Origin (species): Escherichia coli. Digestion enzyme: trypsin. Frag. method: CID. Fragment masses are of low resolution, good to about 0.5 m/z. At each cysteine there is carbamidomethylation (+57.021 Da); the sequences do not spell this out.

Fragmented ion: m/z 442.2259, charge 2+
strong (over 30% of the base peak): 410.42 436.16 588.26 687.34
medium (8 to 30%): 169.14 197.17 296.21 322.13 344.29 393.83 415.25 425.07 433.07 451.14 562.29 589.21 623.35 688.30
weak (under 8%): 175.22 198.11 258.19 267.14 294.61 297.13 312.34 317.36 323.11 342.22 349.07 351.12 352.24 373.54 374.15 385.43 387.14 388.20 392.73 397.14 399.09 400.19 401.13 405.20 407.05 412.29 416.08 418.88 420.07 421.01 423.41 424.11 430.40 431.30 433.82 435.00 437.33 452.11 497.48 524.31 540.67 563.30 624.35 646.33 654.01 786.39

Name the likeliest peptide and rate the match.
PVVHEM[Oxidation]R - very high

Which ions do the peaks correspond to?
y5 = 687.34, y4 = 588.26, y5++ = 344.29, b2 = 197.17, a2 = 169.14, y5 M+1 = 688.30, b5 = 562.29, y2 = 322.13, b4-H2O = 415.25, y4 M+1 = 589.21, b3 = 296.21, y3 = 451.14, y6++ = 393.83, y4++ = 294.61, y1 = 175.22, b5 M+1 = 563.30, y6 = 786.39, b4-H2O M+1 = 416.08, y3 M+1 = 452.11

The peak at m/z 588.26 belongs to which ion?
Identity of m/z 588.26: y4 - the last 4 residues (HEMR), charge 1+.

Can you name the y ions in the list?
y1, y2, y3, y4, y5 and y6.